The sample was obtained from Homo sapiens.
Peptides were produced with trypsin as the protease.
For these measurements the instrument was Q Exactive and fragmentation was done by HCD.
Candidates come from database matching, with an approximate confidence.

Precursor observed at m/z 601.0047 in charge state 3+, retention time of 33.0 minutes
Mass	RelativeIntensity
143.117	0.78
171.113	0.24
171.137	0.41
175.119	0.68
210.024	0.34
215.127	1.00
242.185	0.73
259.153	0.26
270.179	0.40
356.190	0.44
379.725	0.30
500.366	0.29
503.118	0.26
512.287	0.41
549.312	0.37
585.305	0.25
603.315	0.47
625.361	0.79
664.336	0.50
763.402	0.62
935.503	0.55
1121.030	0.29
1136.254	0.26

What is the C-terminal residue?
Arginine, R.

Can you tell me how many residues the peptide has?
The peptide is 15 residues long.

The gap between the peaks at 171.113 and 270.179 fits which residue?
Observed 99.066, residue mass 99.068, matched to valine (V).

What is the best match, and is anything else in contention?
(+57.02)-LVQNIIQTAVDQFVR (90%)

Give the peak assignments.
143.117 → a1
171.113 → b1
175.119 → y1
242.185 → a2
270.179 → b2
356.190 → int QNI
512.287 → b4
549.312 → y4
625.361 → b5
664.336 → y5
763.402 → y6
935.503 → y8

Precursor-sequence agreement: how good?
Since the calculated m/z is 601.0037, the error works out to +1.6 ppm.

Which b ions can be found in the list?
b1, b2, b4 and b5.

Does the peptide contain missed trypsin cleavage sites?
None present.